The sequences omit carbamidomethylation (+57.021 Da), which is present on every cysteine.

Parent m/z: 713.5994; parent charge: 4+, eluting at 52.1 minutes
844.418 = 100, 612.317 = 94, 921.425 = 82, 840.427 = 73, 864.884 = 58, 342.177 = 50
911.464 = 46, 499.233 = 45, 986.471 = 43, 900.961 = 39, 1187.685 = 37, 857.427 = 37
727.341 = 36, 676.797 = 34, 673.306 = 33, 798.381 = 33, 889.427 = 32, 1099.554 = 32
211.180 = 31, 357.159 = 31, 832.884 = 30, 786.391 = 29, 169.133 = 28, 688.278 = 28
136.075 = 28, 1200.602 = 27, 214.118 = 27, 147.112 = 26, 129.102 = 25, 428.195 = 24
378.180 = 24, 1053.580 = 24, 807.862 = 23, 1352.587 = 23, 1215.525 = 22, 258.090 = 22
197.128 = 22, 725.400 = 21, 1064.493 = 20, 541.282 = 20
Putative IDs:
  IPCVAAIDAVLNYVHHNYLYM[+15.9949]CAK - 0.99
Modified residues: oxidation on M21
Molecular formula: C128H195N33O35S3
Theoretical neutral mass: 2850.3655 Da
Explained intensity: 56%
Backbone bonds with an ion: 13 of 23
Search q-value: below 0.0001
Organism: Prevotella intermedia
Neutral mass: 2850.368 Da
Residues whose order the peaks leave open: I1-A5, Y13-V14, H16-L19, Y20-M21, C22-A23
Peak identities: y1-H2O at 129.102, imm. Y at 136.075, y1 at 147.112, internal PC at 258.090, internal PCV at 357.159, y3 at 378.180, internal PCVA at 428.195, internal PCVAA at 499.233, b5 at 541.282, b6 at 612.317, y10++ at 676.797, y5 at 688.278, b7 at 725.400, y12++ at 807.862, y13-CH4SO++ at 832.884, b8 at 840.427, y13++ at 864.884, y14-CH4SO++ at 889.427, b9 at 911.464, y14++ at 921.425, y9 at 1215.525, y10 at 1352.587

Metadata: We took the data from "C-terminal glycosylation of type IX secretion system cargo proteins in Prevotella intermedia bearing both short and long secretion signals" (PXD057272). Sampled organism(s): Prevotella intermedia ATCC 25611 = DSM 20706. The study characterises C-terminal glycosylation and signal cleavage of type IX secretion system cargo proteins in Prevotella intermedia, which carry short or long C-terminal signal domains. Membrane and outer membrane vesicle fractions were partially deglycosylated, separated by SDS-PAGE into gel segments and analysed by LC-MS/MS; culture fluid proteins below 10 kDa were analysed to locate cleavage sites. Sample details: strain: ATCC 25611; medium: brain-heart infusion and tryptic soy broth with hemin, vitamin K and cysteine; time: 24 h growth. Digestion was done with trypsin. Data were collected on Orbitrap Fusion Lumos.